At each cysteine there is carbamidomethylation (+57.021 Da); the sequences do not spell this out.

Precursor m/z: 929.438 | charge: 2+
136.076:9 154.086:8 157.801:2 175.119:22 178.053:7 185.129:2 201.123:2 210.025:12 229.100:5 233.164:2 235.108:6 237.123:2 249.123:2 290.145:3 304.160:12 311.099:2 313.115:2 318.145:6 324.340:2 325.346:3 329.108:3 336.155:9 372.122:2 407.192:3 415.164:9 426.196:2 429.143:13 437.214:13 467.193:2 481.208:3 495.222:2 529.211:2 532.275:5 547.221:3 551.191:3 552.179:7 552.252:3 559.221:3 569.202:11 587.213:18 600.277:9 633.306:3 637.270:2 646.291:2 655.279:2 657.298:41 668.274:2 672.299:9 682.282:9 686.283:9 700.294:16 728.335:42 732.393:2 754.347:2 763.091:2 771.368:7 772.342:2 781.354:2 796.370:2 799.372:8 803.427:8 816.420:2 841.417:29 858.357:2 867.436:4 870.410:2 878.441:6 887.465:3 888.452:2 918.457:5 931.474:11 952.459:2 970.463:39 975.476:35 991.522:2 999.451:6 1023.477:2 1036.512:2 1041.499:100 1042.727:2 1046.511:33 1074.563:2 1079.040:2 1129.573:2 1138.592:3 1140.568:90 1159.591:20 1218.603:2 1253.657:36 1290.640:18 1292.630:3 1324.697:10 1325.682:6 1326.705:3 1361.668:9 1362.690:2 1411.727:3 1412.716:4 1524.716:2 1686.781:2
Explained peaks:
| m/z | ion |
|---|---|
| 175.119 | y1 +R |
| 304.160 | y2 +E |
| 532.275 | y4 +LD |
| 732.393 | y6 +SI |
| 803.427 | y7 +A |
| 918.457 | y8 +D |
| 975.476 | y9 +G |
| 1046.511 | y10 +A |
| 1159.591 | y11 +L |
| 235.108 | b2 +YA |
| 318.145 | b3 +T[-18.0106] |
| 481.208 | b4 +Y |
| 552.252 | b5 +A |
| 136.076 | imm. Y |
Candidate sequences:
1) YAT[-18.0106]YAM[+15.9949]LAGDASILDER	0.35
Precursor neutral mass: 1856.861 Da

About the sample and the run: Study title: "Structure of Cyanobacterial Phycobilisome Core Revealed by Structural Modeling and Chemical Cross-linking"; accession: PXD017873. Organism of origin: Synechocystis sp. PCC 6803 substr. GT-S. Digested with trypsin. The mass spectrometer used for acquisition was Q Exactive HF.